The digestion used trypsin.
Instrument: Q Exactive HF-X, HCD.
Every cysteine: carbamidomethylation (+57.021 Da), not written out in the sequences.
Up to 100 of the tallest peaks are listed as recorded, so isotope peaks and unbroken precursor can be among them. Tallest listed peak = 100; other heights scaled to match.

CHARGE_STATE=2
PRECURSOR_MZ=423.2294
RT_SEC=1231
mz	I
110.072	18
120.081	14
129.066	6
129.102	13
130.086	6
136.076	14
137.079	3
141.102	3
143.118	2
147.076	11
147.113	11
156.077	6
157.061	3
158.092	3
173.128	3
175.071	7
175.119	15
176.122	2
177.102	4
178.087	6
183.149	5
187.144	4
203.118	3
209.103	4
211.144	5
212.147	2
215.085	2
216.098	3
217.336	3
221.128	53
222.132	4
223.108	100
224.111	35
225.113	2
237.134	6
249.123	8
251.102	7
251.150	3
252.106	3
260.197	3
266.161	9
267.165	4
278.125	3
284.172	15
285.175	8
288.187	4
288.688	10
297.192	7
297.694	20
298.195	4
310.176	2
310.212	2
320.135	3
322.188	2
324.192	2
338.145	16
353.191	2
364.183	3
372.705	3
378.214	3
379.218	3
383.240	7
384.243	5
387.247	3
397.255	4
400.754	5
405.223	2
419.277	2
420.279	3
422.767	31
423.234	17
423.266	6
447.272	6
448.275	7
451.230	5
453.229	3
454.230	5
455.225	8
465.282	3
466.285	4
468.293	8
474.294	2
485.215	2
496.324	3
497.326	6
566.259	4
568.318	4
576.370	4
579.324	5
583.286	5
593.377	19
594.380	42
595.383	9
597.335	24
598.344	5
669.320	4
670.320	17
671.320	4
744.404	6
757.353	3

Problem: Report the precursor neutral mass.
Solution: Mass (neutral) 844.444 Da, computed as (m/z − 1.00728) × 2.

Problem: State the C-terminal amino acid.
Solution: Lysine [K].

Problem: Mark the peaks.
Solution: 147.113 = y1; 260.197 = y2; 397.255 = y3; 468.293 = y4; 597.335 = y5; 744.404 = y6; 372.705 = y6^2; 249.123 = b2; 129.102 = y1-18; 130.086 = y1-17; 579.324 = y5-18; 221.128 = a2; 320.135 = internal-EAH-18; 322.188 = internal-AHI; 338.145 = internal-EAH; 451.230 = internal-EAHI; 485.215 = internal-FEAH; 110.072 = Imm-H; 120.081 = Imm-F; 222.132 = a2 iso1; 598.344 = y5 iso1

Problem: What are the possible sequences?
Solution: TFEAHIK
Confidence in the match: 99%

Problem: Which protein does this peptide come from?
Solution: Uncharacterized protein (A0A0F7SS66), residues 13 to 19.

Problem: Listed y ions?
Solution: y1, y2, y3, y4, y5 and y6.

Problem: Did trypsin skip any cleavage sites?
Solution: Missed cleavages: none.

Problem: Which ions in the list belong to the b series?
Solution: b2.